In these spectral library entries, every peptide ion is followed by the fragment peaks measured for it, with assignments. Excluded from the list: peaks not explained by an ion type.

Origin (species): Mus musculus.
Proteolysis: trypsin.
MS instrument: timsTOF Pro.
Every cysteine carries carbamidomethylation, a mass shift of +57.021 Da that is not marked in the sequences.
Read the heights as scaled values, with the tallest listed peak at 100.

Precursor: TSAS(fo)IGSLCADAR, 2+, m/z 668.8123
242.112 5 b3-H2O
347.102 1 int(CAD)
375.152 4 b4
432.221 3 y4
481.740 2 y9(2+)
527.244 3 b6-H2O
592.251 27 y5
687.319 1 y6-H2O
705.331 23 y6
727.364 3 b8-H2O
745.369 2 b8
792.363 37 y7
831.381 4 y8-H2O
849.388 100 y8
958.445 1 b10-H2O
962.471 21 y9
1059.479 2 y10-H2O
1077.498 23 y10
1148.533 29 y11
1235.573 4 y12
1336.619 19 p
ID confidence: 90%